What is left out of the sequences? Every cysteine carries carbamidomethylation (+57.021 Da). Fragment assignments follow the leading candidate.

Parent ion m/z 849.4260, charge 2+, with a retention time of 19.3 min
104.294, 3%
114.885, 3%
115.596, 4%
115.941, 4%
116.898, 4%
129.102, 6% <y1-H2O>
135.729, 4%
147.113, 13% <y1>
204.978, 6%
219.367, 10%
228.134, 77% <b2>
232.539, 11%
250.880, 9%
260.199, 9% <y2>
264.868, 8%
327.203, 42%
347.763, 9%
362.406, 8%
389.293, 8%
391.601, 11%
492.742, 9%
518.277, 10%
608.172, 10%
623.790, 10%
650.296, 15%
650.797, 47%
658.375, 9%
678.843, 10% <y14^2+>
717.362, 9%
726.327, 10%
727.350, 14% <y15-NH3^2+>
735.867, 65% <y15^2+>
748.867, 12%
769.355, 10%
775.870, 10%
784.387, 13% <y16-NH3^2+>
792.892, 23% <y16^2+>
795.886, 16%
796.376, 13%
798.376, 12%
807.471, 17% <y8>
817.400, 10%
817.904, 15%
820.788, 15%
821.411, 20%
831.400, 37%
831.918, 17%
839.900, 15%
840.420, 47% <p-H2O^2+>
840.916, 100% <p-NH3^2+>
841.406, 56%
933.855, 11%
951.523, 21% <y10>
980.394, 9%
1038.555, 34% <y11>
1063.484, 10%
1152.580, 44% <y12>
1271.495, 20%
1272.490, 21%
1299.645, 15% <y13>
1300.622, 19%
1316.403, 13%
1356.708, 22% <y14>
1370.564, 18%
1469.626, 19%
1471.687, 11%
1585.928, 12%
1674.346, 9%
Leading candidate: LNNGFNSGSGSSSTKLK (99%)
Modified residues: none; Monoisotopic mass: 1696.8380 Da; Precursor mass error: -0.3 ppm; Matched intensity: 43%; Measured neutral mass: 1696.837 Da; Residues the ladder does not order: G8-S9, G10-K15

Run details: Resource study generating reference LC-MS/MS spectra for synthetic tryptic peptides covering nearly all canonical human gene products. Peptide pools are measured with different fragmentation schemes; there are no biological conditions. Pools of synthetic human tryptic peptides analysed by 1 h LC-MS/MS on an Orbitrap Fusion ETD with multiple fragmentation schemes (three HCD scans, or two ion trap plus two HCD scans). Recorded for this sample: run type: standard. Fragmented by HCD. The peptides are synthetic standards.